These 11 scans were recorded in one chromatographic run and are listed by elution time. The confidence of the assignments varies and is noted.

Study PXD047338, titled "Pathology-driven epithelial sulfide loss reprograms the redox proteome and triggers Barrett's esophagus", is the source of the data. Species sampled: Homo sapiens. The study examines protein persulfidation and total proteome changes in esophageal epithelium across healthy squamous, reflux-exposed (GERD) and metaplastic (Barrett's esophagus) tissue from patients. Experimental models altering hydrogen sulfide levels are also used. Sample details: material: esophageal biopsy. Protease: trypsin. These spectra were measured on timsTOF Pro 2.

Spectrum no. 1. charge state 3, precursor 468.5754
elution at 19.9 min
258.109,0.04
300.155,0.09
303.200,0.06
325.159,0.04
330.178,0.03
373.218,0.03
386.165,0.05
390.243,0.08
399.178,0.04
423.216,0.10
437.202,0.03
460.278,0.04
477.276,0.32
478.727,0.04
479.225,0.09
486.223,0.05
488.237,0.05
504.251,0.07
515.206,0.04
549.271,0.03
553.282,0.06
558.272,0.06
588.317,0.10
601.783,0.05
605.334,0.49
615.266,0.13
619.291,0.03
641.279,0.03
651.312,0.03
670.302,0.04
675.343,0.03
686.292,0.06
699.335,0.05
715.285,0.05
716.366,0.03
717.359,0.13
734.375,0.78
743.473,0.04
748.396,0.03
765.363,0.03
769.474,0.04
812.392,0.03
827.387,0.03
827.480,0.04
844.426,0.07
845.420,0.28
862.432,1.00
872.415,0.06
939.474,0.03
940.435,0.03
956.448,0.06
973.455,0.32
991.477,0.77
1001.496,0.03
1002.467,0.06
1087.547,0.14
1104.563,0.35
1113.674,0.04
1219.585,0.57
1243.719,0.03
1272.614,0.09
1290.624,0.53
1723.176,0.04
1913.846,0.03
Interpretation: LADLEQEQSSKR
Estimated probability: 99%
Explained peaks: internal EQ (258.109), b_3 (300.155), y_3-NH3 (373.218), internal QEQ (386.165), y_3 (390.243), y_4 (477.276), internal EQEQ (515.206), y_10-NH3^2+ (601.783), y_5 (605.334), y_6-H2O (716.366), y_6 (734.375), y_7-H2O (844.426), y_7 (862.432), y_8 (991.477), y_9 (1104.563), y_10 (1219.585), y_11-H2O (1272.614), y_11 (1290.624)

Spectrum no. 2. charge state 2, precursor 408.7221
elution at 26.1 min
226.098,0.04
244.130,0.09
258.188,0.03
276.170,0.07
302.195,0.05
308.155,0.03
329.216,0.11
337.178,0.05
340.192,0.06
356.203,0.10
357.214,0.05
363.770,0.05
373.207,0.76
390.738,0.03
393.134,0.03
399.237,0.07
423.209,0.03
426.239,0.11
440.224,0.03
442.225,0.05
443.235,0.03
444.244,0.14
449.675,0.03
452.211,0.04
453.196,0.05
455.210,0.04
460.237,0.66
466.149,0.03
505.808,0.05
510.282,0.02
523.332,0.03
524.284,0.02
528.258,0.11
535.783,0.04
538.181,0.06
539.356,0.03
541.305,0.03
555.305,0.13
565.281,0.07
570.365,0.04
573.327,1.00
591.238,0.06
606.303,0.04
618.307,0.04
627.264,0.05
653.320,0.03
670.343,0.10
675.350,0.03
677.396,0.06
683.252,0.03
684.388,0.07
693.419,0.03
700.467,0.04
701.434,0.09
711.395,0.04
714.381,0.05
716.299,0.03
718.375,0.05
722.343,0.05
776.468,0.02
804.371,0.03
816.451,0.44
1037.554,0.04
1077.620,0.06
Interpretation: KSDIPEK
Estimated probability: 60%
Not ruled out: something else, probability 40%
Explained peaks: y_3 (373.207), b_4-H2O (426.239), b_4 (444.244), b_5 (541.305), b_6-NH3 (653.320), b_6 (670.343), prec (816.451)

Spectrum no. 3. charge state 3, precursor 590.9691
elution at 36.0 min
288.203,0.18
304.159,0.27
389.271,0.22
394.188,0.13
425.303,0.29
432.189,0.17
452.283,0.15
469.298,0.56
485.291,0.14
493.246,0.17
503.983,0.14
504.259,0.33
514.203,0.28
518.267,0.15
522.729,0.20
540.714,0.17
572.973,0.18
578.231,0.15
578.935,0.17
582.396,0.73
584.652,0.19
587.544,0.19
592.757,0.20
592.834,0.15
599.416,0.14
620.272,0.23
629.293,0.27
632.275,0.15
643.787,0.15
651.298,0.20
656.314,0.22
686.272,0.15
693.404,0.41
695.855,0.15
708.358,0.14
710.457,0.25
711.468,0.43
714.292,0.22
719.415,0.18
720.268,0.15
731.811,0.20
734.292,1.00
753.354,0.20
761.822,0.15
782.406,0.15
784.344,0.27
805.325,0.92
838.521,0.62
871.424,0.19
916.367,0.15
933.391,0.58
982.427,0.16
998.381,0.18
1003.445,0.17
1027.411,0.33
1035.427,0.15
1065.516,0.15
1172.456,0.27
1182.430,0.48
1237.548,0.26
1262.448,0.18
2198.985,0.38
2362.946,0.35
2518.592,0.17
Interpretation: KIQVLQQQADDAEER
Estimated probability: 90%
Explained peaks: y_2 (304.159), b_4-NH3 (452.283), b_5 (582.396), b_6 (710.457), y_6 (734.292), y_7 (805.325), b_7 (838.521), y_8-NH3 (916.367), y_8 (933.391)

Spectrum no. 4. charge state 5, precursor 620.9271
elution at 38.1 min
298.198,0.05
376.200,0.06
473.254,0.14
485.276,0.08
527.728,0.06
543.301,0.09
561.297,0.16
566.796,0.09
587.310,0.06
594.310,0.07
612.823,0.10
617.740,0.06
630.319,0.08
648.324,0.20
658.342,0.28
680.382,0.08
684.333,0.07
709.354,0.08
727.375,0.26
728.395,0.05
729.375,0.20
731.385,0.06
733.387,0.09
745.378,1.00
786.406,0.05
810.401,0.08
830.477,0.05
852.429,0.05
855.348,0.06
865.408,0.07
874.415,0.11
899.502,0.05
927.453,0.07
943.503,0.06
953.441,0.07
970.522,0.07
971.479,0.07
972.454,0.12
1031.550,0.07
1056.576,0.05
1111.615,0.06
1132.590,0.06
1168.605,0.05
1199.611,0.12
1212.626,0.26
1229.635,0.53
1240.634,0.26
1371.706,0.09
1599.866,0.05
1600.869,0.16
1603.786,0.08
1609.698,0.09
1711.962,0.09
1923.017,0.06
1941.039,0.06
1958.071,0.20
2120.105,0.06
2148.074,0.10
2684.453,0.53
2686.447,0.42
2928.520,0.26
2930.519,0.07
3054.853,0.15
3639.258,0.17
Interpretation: ATPM[+15.9949]PSRPSTTPFIDKKPTSAKPSSTTPR
Estimated probability: 90%
Explained peaks: y_5 (561.297), y_11^2+ (566.796), y_6-H2O (630.319), y_6 (648.324), y_7-H2O (727.375), y_7 (745.378), y_18-H2O^2+ (970.522), y_10 (1031.550), y_11 (1132.590), y_12-NH3 (1212.626), y_12 (1229.635), y_15 (1600.869), y_18-NH3 (1941.039), y_18 (1958.071), y_25 (2684.453), y_27 (2928.520)

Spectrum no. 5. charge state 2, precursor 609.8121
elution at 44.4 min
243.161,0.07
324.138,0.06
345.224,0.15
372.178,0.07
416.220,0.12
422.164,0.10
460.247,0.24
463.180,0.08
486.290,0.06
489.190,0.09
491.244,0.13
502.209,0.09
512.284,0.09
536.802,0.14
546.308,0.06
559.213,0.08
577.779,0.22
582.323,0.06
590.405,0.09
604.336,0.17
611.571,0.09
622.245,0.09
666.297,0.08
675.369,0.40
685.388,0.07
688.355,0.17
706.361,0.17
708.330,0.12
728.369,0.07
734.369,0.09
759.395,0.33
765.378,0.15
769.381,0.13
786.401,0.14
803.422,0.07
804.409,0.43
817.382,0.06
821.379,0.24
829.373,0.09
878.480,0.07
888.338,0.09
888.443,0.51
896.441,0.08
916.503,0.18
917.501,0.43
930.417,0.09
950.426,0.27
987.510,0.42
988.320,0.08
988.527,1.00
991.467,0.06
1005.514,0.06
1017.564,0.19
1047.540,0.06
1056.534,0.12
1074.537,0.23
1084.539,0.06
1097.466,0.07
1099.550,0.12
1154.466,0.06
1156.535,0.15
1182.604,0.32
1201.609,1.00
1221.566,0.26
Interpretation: TEALEALQSEK
Estimated probability: 99%
Explained peaks: y_4 (491.244), y_5 (604.336), y_6 (675.369), b_7 (728.369), y_7-H2O (786.401), y_7 (804.409), y_8 (917.501), y_9 (988.527), y_10-H2O (1099.550)

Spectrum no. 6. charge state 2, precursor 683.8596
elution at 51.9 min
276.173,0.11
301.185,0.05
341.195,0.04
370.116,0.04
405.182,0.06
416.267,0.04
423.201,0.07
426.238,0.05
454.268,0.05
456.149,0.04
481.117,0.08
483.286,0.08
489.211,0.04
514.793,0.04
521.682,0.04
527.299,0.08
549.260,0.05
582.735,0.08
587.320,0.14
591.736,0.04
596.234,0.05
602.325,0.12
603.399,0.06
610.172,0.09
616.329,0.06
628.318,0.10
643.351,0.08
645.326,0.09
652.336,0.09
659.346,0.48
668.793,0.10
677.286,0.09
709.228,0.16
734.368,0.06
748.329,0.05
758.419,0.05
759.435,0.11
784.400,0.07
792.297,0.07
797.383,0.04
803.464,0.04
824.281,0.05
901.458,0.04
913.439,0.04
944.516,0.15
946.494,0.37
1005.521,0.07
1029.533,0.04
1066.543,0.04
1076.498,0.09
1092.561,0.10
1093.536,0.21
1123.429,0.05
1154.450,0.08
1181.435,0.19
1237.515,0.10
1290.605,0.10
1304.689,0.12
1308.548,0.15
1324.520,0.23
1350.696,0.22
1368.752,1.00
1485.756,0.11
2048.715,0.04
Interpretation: FKM[+15.9949]PLFGASAPGK
Estimated probability: 90%
Explained peaks: b_2 (276.173), y_3 (301.185), b_3 (423.201), y_7 (587.320), y_10 (944.516), b_10 (1066.543)

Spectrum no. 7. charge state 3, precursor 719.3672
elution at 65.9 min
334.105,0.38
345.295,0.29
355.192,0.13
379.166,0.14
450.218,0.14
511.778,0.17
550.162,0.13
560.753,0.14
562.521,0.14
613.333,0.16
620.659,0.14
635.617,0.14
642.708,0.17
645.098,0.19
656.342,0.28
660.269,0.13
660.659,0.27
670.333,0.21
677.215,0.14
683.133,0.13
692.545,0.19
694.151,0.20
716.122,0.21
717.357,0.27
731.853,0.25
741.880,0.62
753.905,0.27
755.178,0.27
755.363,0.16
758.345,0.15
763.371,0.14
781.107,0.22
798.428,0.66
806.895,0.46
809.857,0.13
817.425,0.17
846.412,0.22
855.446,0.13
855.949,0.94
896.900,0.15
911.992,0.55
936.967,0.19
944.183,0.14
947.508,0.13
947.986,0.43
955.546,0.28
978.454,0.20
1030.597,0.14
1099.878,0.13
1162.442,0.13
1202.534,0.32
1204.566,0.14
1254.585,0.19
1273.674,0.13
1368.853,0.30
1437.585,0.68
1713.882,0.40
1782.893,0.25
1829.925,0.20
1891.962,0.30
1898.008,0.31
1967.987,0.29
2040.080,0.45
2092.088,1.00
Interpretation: DM[+15.9949]ALNIGNEIDAQNPQIKR
Estimated probability: 90%
Explained peaks: b_3 (334.105), y_11^2+ (656.342), y_13^2+ (741.880), y_14^2+ (798.428), y_15^2+ (855.446), y_16^2+ (911.992), y_17^2+ (947.508), b_11 (1202.534)

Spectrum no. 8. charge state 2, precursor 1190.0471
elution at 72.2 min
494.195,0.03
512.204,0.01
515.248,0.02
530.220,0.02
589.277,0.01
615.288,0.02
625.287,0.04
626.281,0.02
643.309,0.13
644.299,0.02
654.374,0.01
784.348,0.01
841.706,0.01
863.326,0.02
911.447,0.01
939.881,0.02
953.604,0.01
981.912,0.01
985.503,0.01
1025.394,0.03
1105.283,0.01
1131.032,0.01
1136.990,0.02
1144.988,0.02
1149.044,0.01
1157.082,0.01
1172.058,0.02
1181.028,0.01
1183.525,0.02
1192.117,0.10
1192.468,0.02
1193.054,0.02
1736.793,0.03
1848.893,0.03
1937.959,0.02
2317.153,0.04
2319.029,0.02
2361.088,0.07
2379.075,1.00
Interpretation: EQNSALPTSSQDEELM[+15.9949]EVVEK
Estimated probability: 60%
Not ruled out: something else, probability 40%
Explained peaks: b_5-H2O (512.204), b_5 (530.220), b_6-H2O (625.287), b_6-NH3 (626.281), b_6 (643.309), prec-H2O^2+ (1181.028), y_15 (1736.793), prec (2379.075)

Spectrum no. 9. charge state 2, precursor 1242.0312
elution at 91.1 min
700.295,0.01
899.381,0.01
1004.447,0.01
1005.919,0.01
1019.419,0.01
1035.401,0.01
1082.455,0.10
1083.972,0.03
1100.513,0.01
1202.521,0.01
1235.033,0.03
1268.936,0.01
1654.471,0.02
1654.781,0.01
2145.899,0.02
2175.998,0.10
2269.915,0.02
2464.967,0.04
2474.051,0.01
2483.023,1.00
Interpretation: DGFPGPEDFGPEENFDASEEAAR
Estimated probability: 60%
Not ruled out: something else, probability 40%
Explained peaks: b_7 (700.295), b_10 (1019.419), y_20^2+ (1082.455), y_20-H2O (2145.899), prec (2483.023)

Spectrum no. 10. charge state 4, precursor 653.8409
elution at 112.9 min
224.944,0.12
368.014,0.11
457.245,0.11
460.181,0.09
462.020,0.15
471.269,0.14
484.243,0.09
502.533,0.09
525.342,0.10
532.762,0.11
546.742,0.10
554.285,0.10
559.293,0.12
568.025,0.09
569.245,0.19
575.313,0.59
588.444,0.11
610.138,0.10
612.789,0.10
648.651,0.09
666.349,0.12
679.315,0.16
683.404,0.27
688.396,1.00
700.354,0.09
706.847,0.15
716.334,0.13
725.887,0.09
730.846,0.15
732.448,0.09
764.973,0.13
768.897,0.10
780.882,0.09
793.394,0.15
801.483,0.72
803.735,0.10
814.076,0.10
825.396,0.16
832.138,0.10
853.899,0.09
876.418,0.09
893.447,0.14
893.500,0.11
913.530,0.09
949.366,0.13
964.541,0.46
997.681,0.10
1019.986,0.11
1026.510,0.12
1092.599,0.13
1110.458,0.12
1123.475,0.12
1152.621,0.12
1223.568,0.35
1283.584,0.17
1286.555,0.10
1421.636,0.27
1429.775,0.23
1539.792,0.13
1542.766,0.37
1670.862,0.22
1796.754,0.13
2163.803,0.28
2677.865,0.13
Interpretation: VQKHQAFEAELSANQSRIDALEK
Estimated probability: 60%
Not ruled out: something else, probability 40%
Explained peaks: y_5 (575.313), y_12^2+ (666.349), y_6 (688.396), b_16-NH3^2+ (876.418)

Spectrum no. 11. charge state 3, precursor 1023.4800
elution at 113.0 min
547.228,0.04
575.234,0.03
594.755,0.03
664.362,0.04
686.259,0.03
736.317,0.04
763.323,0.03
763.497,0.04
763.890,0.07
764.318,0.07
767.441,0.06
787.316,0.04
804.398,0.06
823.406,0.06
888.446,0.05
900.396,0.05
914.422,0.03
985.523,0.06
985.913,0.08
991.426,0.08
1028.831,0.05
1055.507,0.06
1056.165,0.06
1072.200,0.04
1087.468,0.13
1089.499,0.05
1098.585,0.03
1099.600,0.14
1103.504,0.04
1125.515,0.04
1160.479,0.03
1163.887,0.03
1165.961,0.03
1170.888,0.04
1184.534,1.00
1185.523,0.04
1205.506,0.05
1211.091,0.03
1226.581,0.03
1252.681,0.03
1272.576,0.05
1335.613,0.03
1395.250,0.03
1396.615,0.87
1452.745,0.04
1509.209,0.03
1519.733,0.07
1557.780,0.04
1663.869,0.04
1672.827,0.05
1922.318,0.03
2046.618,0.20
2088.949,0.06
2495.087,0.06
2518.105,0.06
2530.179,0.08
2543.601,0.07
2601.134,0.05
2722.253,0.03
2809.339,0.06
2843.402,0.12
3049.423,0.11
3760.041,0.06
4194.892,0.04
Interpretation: NLQGLLQM[+15.9949]AITAGSEEPDPPPEPM[+15.9949]SEER
Estimated probability: 90%
Explained peaks: y_13^2+ (763.323), y_6 (764.318), b_7 (767.441), b_9 (985.523), y_18^2+ (985.913), y_9 (1087.468), b_10 (1098.585), y_10 (1184.534), b_12-H2O (1252.681), y_12 (1396.615), b_16 (1672.827)